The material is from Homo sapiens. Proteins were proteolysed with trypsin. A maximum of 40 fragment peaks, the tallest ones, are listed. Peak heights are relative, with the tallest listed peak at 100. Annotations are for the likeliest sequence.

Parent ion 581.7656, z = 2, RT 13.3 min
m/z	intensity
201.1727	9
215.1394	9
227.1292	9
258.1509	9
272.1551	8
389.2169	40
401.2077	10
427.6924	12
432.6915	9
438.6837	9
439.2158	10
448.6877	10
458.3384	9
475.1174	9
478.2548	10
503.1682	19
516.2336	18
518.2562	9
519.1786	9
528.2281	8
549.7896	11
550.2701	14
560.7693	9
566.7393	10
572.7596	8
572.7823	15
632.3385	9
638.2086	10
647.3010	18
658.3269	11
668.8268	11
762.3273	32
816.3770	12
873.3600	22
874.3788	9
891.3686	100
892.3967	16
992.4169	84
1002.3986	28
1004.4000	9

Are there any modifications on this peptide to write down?
Yes, modified as follows: carbamidomethylation on the N-terminus.

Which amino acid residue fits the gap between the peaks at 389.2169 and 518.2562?
The difference is 129.0393, which corresponds to glutamate (E), residue mass 129.0426.

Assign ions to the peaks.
{"y8": 891.3686, "y9": 992.4169, "y4": 389.2169, "y7": 762.3273, "y8-H2O": 873.3600, "b4": 516.2336, "y6": 647.3010, "b3": 401.2077, "y5": 518.2562, "p-H2O++": 572.7596}

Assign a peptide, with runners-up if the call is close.
(cam)-LTEDEEGNAK (prob. 0.85) or none of these (prob. 0.15)

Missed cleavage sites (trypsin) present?
Missed cleavages: none.

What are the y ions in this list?
y4, y5, y6, y7, y8 and y9.

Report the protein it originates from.
Pyruvate dehydrogenase protein X component, mitochondrial (PDHX, O00330), residues 451 to 460.